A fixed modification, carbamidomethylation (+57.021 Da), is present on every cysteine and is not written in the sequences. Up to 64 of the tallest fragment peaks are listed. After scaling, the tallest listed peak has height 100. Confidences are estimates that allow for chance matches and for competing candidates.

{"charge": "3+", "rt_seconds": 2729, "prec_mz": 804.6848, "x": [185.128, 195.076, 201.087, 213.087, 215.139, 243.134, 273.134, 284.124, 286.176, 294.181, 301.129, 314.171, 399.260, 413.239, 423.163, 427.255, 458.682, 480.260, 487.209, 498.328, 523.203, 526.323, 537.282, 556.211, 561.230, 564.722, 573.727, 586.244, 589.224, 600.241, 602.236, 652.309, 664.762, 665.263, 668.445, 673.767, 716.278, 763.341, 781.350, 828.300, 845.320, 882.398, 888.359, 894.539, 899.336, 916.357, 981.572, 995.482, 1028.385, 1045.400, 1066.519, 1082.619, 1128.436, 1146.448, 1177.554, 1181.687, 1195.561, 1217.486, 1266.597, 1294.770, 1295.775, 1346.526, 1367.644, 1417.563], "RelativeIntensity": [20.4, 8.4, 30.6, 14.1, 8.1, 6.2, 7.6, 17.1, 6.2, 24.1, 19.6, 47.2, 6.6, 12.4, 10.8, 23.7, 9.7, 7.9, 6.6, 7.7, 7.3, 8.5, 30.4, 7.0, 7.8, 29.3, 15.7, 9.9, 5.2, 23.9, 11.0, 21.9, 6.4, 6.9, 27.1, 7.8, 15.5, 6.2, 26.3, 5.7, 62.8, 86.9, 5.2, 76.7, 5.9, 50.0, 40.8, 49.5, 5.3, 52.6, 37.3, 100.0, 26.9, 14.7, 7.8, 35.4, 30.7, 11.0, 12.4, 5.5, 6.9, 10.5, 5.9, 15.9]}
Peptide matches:
#1 HYWDNEAETAEAITEDGWFK (confident)
Mass error: -0.7 ppm; Explained intensity: 62%; Cleavages seen: 17 of 19; Precursor neutral mass: 2411.033 Da; Order taken from the database: H1-Y2, F19-K20
Peak assignments:
201.087  EA internal
215.139  IT internal
273.134  a_2
286.176  AIT internal
294.181  y_2
301.129  b_2
423.163  b_6^2
458.682  b_7^2
480.260  y_3
487.209  b_3
523.203  b_8^2
537.282  y_4
564.722  b_9-H2O^2
573.727  b_9^2
600.241  b_10-H2O^2
602.236  b_4
652.309  y_5
664.762  b_11-H2O^2
665.263  b_11-H2O^2 isotope
673.767  b_11^2
716.278  b_5
763.341  y_6-H2O
781.350  y_6
828.300  b_6-NH3
845.320  b_6
882.398  y_7
888.359  a_7
899.336  b_7-NH3
916.357  b_7
995.482  y_8
1045.400  b_8
1066.519  y_9
1128.436  b_9-H2O
1146.448  b_9
1177.554  y_10-H2O
1195.561  y_10
1217.486  b_10
1266.597  y_11
1346.526  b_11
1367.644  y_12
1417.563  b_12
Probably mixed in: LAELVTSPEPGLLIR/2 at m/z 804.47, with b_2 185.128, b_3 314.171, b_4 427.255, b_5 526.323, y_6 668.445, y_8 894.539, y_9 981.572, y_10 1082.619, y_11 1181.687, y_12 1294.770

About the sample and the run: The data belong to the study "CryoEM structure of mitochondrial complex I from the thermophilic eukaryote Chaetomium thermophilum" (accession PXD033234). The sample was prepared from Thermochaetoides thermophila. Experimental condition: material: purified mitochondrial complex I. The proteins underwent trypsin digestion. Spectra from Orbitrap Fusion Lumos, fragmentation method HCD.